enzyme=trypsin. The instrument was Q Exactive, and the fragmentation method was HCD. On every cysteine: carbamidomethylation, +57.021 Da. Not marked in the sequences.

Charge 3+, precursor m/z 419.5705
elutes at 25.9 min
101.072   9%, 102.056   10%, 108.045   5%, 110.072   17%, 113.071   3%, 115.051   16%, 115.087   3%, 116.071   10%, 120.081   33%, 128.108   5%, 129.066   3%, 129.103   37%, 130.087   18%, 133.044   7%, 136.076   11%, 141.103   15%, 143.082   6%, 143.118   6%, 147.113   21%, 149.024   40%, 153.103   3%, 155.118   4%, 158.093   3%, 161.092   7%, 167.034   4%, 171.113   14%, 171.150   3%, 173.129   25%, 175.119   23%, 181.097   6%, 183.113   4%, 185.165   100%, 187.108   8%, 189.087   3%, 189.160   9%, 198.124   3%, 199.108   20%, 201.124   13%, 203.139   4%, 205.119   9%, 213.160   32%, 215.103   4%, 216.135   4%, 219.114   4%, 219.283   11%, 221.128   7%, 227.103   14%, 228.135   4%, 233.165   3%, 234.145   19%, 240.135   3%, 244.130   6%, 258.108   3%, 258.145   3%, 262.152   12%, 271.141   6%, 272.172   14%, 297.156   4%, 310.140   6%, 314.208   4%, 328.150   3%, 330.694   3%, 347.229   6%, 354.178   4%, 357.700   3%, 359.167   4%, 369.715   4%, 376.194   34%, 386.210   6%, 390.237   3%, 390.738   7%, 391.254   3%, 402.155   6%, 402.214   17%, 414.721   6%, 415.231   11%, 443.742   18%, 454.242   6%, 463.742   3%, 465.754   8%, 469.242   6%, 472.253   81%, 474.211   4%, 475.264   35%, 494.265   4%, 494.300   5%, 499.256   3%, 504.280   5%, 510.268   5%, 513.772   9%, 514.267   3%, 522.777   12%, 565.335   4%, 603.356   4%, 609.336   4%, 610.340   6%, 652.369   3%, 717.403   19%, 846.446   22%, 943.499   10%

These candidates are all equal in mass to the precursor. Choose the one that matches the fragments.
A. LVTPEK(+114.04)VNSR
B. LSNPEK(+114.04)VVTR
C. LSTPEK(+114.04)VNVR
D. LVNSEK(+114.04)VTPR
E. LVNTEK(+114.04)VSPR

A = LVTPEK(+114.04)VNSR.

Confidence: 99%
Labelled peaks: imm. E = 102.06; y1-NH3 = 158.09; y1 = 175.12; a2 = 185.17; b2 = 213.16; y2 = 262.15; int(TPE-H2O) = 310.14; b3 = 314.21; int(TPE) = 328.15; y3-NH3 = 359.17; y3 = 376.19; y6-H2O^2 = 414.72; y7-NH3^2 = 463.74; int(PEK(+114.04)) = 469.24; y7^2 = 472.25; y4 = 475.26; y8-H2O^2 = 513.77; y8-NH3^2 = 514.27; y8^2 = 522.78; y5 = 717.40; y6 = 846.45; y7 = 943.50